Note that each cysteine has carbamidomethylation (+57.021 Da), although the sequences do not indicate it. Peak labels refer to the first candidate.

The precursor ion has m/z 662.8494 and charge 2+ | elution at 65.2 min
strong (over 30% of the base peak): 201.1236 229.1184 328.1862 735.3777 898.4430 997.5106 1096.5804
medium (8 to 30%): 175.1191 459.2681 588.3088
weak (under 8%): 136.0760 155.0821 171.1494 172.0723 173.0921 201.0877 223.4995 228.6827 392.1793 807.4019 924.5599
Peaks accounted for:
175.1191 → y1
459.2681 → y4
588.3088 → y5
735.3777 → y6
898.4430 → y7
997.5106 → y8
1096.5804 → y9
229.1184 → b2
328.1862 → b3
201.1236 → a2
172.0723 → int NG
136.0760 → Y immonium
Best match: VEVVYFENGLR
Posterior probability: 99%
Molecular formula: C61H93N15O18
Calculated monoisotopic mass: 1323.6823 Da
Bonds covered: 7 of 10
Precursor neutral mass: 1323.684 Da
Residues whose order the peaks leave open: V1-E2, N8-L10

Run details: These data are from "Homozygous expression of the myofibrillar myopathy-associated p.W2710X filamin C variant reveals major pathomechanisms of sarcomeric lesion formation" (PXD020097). The sample was prepared from Mus musculus. Conditions of this sample: material: soleus muscle fiber sarcoplasm, laser-microdissected; extract: tryptic digest. The peptides result from digestion with trypsin. Spectra from Q Exactive.